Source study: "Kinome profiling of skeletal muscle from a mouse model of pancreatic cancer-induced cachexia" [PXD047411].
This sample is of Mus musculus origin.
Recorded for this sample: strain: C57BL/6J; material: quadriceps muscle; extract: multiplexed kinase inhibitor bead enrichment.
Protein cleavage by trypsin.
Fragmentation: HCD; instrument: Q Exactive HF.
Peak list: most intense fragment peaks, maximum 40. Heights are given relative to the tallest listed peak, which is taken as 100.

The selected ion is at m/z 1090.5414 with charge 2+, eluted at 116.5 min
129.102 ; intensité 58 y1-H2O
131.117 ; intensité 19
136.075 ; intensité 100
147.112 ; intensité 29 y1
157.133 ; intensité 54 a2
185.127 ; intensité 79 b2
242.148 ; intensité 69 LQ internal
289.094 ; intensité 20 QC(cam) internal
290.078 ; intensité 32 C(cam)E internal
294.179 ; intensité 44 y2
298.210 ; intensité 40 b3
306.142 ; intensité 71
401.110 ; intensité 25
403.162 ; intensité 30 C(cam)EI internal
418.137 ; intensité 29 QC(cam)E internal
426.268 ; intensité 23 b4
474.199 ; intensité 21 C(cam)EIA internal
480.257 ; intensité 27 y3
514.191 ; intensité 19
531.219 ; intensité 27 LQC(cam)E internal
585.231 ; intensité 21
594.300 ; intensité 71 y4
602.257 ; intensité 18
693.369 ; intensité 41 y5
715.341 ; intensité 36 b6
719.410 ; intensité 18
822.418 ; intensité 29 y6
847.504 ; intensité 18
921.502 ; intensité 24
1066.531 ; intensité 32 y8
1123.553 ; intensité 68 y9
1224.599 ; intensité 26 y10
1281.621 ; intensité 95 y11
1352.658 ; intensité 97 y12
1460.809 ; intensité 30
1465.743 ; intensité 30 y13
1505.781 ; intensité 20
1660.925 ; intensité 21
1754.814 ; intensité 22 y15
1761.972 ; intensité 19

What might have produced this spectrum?
ALLQC(cam)EIAGTGPFEVNWFK
Estimated confidence: secure, 99%

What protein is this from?
Titin (Ttn, A2ASS6), residues 4736 to 4754.

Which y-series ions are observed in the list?
y1, y2, y3, y4, y5, y6, y8, y9, y10, y11, y12, y13 and y15.